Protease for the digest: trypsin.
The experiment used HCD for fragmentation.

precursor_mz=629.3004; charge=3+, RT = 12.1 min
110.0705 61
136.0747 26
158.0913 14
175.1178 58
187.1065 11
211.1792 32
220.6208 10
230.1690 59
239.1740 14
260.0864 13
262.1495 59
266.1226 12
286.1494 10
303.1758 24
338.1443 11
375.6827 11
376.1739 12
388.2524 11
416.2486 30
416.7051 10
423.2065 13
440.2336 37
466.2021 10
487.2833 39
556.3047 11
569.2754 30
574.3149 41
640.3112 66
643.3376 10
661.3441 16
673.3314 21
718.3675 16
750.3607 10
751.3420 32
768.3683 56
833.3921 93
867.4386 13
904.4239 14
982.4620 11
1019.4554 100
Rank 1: [+229.1629]-WASSGDADVQAEHQR (99%)
PTMs: a TMT 6/10/11-plex tag on the N-terminus | Formula: C76[13C]4H121N24[15N]O28 | Calculated monoisotopic mass: 1884.8917 Da | Matched intensity: 85% | Backbone bonds with an ion: 14 of 14 | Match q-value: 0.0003 | Order not fixed by the main ion series: none
Ion assignments:
110.0705 61 imm(H)
136.0747 26 ?
158.0913 14 y1-NH3+
175.1178 58 y1+
187.1065 11 ?
211.1792 32 ?
220.6208 10 y3++
230.1690 59 tag ion
239.1740 14 ?
260.0864 13 int SGD
262.1495 59 ?
266.1226 12 int HQ
286.1494 10 y2-NH3+
303.1758 24 y2+
338.1443 11 int AEH
375.6827 11 y6-H2O++
376.1739 12 y6-NH3++
388.2524 11 a1+
416.2486 30 b1+
416.7051 10 ?
423.2065 13 y3-NH3+
440.2336 37 y3+
466.2021 10 int QAEH
487.2833 39 b2+
556.3047 11 b3-H2O+
569.2754 30 y4+
574.3149 41 b3+
640.3112 66 y5+
643.3376 10 b4-H2O+
661.3441 16 b4+
673.3314 21 ?
718.3675 16 b5+
750.3607 10 y6-H2O+
751.3420 32 y6-NH3+
768.3683 56 y6+
833.3921 93 b6+
867.4386 13 y7+
904.4239 14 b7+
982.4620 11 y8+
1019.4554 100 b8+